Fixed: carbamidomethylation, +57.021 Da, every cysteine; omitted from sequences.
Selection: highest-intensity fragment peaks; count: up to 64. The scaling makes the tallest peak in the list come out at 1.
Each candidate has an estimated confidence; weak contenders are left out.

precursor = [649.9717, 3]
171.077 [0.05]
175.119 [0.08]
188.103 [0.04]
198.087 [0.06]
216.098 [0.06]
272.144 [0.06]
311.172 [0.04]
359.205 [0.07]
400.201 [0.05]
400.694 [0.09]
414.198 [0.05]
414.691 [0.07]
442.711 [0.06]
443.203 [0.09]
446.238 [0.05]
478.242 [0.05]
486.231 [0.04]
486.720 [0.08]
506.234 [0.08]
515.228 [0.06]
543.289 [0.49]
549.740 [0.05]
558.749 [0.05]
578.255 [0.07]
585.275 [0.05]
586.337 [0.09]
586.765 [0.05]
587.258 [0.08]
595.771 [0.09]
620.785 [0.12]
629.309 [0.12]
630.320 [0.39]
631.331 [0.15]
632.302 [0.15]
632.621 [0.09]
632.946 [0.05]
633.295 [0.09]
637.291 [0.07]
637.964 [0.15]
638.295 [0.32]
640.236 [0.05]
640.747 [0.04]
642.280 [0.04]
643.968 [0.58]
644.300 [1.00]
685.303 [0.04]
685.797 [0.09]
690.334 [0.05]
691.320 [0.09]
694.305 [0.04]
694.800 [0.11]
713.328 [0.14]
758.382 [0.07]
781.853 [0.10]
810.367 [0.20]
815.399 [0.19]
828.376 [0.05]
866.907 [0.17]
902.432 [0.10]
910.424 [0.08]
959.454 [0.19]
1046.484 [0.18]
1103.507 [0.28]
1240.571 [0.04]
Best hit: QSLGHGQHGSGSGQSPSPSR, firm, 99%
PTMs: none; Intensity explained: 75%; Bond coverage: 17 of 19; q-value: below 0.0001; Protein: Hornerin (HRNR, Q86YZ3); Protein's organism: Homo sapiens; Stretches of unproven order: G6-Q7, P18-S19
Peak assignments: {"175.12": "y1", "188.10": "a2", "198.09": "b2-H2O", "216.10": "b2", "272.14": "y5 2+", "311.17": "b3-H2O", "359.21": "y3", "414.20": "b8-H2O 2+", "414.69": "b8-NH3 2+", "442.71": "b9-H2O 2+", "443.20": "b9-NH3 2+", "446.24": "y4", "486.23": "b10-H2O 2+", "486.72": "b10-NH3 2+", "506.23": "b5-NH3", "515.23": "b11-NH3 2+", "543.29": "y5", "558.75": "b12-NH3 2+", "586.77": "b13-H2O 2+", "587.26": "b13-NH3 2+", "595.77": "b13 2+", "620.79": "y13 2+", "630.32": "y6", "643.97": "precursor-H2O 3+", "644.30": "precursor-NH3 3+", "690.33": "b7-H2O", "691.32": "b7-NH3", "694.31": "b15-H2O 2+", "694.80": "b15-NH3 2+", "713.33": "y15 2+", "758.38": "y7", "781.85": "y16 2+", "810.37": "y17 2+", "815.40": "y8", "828.38": "b8-NH3", "866.91": "y18 2+", "902.43": "b9", "910.42": "y19 2+", "959.45": "y10", "1046.48": "b11", "1103.51": "y12", "1240.57": "y13"}

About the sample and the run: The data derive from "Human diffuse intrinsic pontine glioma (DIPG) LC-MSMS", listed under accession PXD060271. Sample organism: Homo sapiens. The sample: material: cells; extract: anti-Flag immunoprecipitation. enzyme=trypsin. Which instrument and fragmentation? Q Exactive HF and HCD.